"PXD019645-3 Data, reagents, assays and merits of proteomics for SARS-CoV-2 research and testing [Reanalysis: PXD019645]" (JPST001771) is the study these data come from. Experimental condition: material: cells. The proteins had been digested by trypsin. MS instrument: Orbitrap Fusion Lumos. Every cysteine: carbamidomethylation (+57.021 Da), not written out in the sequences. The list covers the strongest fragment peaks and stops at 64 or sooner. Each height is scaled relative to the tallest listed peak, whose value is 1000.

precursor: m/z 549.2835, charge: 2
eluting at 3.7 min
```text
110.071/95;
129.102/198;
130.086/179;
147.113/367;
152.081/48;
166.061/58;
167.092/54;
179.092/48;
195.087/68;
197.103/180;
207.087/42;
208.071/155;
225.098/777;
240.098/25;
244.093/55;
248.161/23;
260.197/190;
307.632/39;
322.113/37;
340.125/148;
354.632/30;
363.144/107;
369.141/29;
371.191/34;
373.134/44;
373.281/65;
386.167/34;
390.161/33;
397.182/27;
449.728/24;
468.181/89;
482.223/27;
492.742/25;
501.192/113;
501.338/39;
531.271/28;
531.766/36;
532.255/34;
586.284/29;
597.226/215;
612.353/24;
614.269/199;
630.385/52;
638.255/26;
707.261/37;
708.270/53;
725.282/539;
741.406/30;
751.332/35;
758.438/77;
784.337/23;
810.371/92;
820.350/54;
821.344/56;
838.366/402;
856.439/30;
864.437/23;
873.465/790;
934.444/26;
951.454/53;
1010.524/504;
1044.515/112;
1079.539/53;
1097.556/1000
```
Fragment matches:
y1 +K: 147.11
y2 +I: 260.20
y3 +L: 373.28
y4 +Q: 501.34
y5 +E: 630.39
y6 +Q: 758.44
y7 +D: 873.47
y8 +H: 1010.52
b2 +SH: 225.10
b3 +D: 340.13
b4 +Q: 468.18
b5 +E: 597.23
b6 +Q: 725.28
b6++: 363.14
b7 +L: 838.37
b8 +I: 951.45
y1-H2O: 129.10
y1-NH3: 130.09
y6-NH3: 741.41
y7-NH3: 856.44
b2-H2O: 207.09
b3-H2O: 322.11
b6-NH3++: 354.63
b7-H2O: 820.35
b7-NH3: 821.34
a2: 197.10
a7: 810.37
prec: 1097.56
internal-DQ: 244.09
internal-EQL: 371.19
internal-DQE: 373.13
internal-QEQ: 386.17
internal-DQEQ: 501.19
H immonium: 110.07
Best candidate: SHDQEQLIK
Assignment confidence: almost certain, 99%
Not ruled out: none found
Modifications: none | Chemical formula: C46H76N14O17 | Calculated monoisotopic mass: 1096.5513 Da | Matched intensity: 83% | Observed mass: 1096.552 Da